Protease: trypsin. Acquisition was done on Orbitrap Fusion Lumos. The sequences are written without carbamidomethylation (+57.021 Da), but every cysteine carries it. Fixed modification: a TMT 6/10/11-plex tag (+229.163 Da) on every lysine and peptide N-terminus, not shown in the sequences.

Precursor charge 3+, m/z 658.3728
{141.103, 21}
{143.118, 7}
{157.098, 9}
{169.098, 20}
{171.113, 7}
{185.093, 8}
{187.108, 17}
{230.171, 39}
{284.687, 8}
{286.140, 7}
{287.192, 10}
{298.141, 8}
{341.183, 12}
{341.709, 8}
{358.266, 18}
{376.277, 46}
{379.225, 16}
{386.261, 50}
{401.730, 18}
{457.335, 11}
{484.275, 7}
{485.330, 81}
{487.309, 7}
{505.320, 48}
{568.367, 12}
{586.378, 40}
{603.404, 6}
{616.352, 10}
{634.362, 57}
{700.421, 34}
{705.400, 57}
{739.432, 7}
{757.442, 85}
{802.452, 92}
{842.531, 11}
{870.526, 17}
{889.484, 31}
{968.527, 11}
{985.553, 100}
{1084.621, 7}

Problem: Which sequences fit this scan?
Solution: GVVTNGLDVSPAEEK (confidence 0.99)

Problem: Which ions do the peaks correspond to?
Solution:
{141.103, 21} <int. PA-CO>
{143.118, 7} <int. GL-CO>
{157.098, 9} <int. SP-CO>
{169.098, 20} <int. PA>
{171.113, 7} <int. GL>
{185.093, 8} <int. SP>
{187.108, 17} <int. VS>
{230.171, 39} <intact tag>
{284.687, 8} <unknown>
{286.140, 7} <int. GLD>
{287.192, 10} <b1>
{298.141, 8} <int. PAE>
{341.183, 12} <unknown>
{341.709, 8} <unknown>
{358.266, 18} <a2>
{376.277, 46} <y1>
{379.225, 16} <unknown>
{386.261, 50} <b2>
{401.730, 18} <y5++>
{457.335, 11} <a3>
{484.275, 7} <unknown>
{485.330, 81} <b3>
{487.309, 7} <y2-H2O>
{505.320, 48} <y2>
{568.367, 12} <b4-H2O>
{586.378, 40} <b4>
{603.404, 6} <unknown>
{616.352, 10} <y3-H2O>
{634.362, 57} <y3>
{700.421, 34} <b5>
{705.400, 57} <y4>
{739.432, 7} <b6-H2O>
{757.442, 85} <b6>
{802.452, 92} <y5>
{842.531, 11} <a7>
{870.526, 17} <b7>
{889.484, 31} <y6>
{968.527, 11} <b8-NH3>
{985.553, 100} <b8>
{1084.621, 7} <b9>